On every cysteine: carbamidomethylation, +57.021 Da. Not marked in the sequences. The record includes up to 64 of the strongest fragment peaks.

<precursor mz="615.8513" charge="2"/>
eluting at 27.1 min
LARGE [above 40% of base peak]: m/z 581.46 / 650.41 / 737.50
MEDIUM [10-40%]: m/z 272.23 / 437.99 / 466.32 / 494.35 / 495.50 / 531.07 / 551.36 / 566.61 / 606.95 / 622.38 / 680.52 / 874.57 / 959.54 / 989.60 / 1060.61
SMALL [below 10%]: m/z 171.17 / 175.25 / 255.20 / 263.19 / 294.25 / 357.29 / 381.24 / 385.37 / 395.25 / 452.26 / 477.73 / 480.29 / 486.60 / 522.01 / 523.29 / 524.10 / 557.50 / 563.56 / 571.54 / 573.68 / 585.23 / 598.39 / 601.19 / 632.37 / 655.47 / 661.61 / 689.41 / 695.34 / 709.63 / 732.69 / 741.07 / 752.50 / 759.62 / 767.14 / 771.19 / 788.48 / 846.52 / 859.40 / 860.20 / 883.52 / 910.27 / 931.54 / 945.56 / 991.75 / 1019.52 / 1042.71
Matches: {"VAADHGVPVIPR": "almost certain"}
Molecular formula: C55H91N17O15 | Precursor mass error: -0.0 ppm | Explained intensity: 78% | Bonds covered: 10 of 11
Matched peaks: [(171.17, "b2"), (175.25, "y1"), (255.20, "y2-NH3"), (272.23, "y2"), (357.29, "b4"), (385.37, "y3"), (437.99, "y8²⁺"), (466.32, "a5"), (494.35, "b5"), (523.29, "a6"), (531.07, "y10²⁺"), (551.36, "b6"), (566.61, "y11²⁺"), (581.46, "y5"), (606.95, "parent-H2O²⁺"), (622.38, "a7"), (632.37, "b7-H2O"), (650.41, "b7"), (680.52, "y6"), (737.50, "y7"), (846.52, "b9"), (874.57, "y8"), (959.54, "b10"), (989.60, "y9"), (1042.71, "y10-H2O"), (1060.61, "y10")]

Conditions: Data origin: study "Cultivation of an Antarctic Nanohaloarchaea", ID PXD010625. The proteins had been digested by trypsin. Spectrometer: Orbitrap Fusion Lumos. Fragment tolerance: 0.5 m/z.